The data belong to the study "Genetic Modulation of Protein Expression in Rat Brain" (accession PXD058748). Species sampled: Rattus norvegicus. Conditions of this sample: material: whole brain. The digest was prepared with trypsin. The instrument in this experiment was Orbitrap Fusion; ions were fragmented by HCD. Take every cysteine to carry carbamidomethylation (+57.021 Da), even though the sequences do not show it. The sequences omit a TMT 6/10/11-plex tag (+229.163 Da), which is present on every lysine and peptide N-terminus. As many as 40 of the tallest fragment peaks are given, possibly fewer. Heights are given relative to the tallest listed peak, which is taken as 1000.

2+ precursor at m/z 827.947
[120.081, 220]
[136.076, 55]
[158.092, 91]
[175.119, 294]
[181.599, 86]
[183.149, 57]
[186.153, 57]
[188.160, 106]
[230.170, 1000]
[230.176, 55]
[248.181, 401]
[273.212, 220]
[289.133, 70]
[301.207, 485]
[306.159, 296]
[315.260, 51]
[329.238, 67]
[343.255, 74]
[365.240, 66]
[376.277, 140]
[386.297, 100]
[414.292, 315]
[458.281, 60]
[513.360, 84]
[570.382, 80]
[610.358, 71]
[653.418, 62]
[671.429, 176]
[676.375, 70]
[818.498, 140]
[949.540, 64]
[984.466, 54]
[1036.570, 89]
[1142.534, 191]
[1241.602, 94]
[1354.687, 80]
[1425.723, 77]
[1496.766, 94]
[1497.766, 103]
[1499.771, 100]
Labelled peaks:
175.12,y1
306.16,y2
984.47,y8
1142.53,y10
1241.60,y11
1354.69,y12
301.21,b1
414.29,b2
513.36,b3
570.38,b4
671.43,b5
818.50,b6
949.54,b7
1036.57,b8
158.09,y1-NH3
289.13,y2-NH3
653.42,b5-H2O
273.21,a1
386.30,a2
120.08,imm F
230.17,whole tag
Call: ALVGTFMSALEMR - 0.99
Elemental formula: C70[13C]4H124N17[15N]O20S2
Share of listed intensity explained: 70%
Backbone bonds with an ion: 10 of 12
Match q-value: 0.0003
Protein: Triokinase/FMN cyclase (Tkfc, Q4KLZ6)
Location: 298-310
Taxon: Rattus norvegicus
Neutral mass: 1653.879 Da